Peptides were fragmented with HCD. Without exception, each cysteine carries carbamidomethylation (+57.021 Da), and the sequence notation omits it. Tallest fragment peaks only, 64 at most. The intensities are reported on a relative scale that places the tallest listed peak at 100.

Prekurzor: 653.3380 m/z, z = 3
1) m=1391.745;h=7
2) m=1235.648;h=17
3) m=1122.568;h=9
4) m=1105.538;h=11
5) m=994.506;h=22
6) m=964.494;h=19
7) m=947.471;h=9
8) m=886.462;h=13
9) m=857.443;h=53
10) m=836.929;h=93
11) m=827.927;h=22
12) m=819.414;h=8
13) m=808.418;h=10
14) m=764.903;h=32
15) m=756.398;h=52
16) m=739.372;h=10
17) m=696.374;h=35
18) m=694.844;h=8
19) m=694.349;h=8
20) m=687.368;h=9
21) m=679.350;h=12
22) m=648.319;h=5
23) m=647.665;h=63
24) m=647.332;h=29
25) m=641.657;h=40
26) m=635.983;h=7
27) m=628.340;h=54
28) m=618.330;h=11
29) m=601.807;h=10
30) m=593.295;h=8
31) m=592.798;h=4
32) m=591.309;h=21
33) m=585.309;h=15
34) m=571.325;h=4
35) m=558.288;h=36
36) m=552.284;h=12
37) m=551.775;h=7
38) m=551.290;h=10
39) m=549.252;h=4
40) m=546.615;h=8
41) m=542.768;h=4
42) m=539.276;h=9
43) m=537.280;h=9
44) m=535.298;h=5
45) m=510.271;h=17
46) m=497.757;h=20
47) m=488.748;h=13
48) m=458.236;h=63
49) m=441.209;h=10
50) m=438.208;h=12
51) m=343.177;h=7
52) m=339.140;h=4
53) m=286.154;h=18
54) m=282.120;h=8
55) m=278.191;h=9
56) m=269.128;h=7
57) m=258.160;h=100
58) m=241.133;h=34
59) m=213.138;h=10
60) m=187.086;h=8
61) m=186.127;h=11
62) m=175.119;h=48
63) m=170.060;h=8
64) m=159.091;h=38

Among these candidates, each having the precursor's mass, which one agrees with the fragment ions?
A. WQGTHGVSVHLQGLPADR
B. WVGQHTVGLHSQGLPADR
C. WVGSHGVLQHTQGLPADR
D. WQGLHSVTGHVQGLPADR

WVGSHGVLQHTQGLPADR, candidate C.

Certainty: 99%
Assignments: 159.09 -> imm(W), 175.12 -> y1, 258.16 -> a2, 282.12 -> int GSH, 286.15 -> b2, 339.14 -> int GSHG, 343.18 -> b3, 441.21 -> y4-17, 458.24 -> y4, 488.75 -> y9-18^2, 497.76 -> y9^2, 542.77 -> b10-17^2, 549.25 -> b5-18, 551.29 -> b10^2, 558.29 -> y16^3, 571.33 -> y5, 591.31 -> y17^3, 592.80 -> b11-18^2, 593.30 -> b11-17^2, 601.81 -> b11^2, 618.33 -> y11^2, 628.34 -> y6, 647.33 -> parent-18^3, 647.67 -> parent-17^3, 687.37 -> y13-18^2, 694.35 -> b13^2, 696.37 -> y13^2, 739.37 -> y7-17, 756.40 -> y7, 764.90 -> y14^2, 808.42 -> y15^2, 827.93 -> y16-18^2, 836.93 -> y16^2, 857.44 -> y8, 886.46 -> y17^2, 947.47 -> b9-17, 964.49 -> b9, 994.51 -> y9, 1105.54 -> y10-17, 1122.57 -> y10, 1235.65 -> y11, 1391.75 -> y13